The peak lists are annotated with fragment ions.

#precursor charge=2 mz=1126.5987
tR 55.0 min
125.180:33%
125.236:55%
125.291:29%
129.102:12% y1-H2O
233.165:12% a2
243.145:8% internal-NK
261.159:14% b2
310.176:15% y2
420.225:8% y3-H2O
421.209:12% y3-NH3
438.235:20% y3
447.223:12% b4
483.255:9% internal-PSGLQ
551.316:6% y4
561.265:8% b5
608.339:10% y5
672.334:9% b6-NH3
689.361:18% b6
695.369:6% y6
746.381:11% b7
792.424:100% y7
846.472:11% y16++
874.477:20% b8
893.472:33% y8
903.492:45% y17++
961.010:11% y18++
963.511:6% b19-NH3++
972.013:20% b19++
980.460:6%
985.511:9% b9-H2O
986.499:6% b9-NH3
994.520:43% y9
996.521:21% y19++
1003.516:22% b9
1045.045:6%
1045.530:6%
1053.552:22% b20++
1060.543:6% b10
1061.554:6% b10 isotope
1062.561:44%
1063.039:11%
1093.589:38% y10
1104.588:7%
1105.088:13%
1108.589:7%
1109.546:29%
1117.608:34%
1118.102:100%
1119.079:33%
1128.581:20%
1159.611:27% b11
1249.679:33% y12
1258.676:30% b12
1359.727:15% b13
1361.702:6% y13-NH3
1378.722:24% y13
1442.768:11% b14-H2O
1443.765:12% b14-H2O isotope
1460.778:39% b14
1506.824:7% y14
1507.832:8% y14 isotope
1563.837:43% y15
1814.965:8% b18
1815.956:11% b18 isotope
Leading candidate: FLADNKGKEGVVTTPSGLQYK (confidence 0.99)
Modified residues: none; Chemical formula: C101H162N26O32; Monoisotopic mass: 2251.1848 Da; Precursor error: -0.9 ppm; Share of listed intensity explained: 67%; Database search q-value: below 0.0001; Neutral mass: 2251.183 Da; Stretches of unproven order: F1-L2

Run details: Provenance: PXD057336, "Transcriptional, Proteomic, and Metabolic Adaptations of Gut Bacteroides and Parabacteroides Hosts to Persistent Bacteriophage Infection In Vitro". Protease used: trypsin. Instrument: Orbitrap Exploris 480; fragmentation: HCD.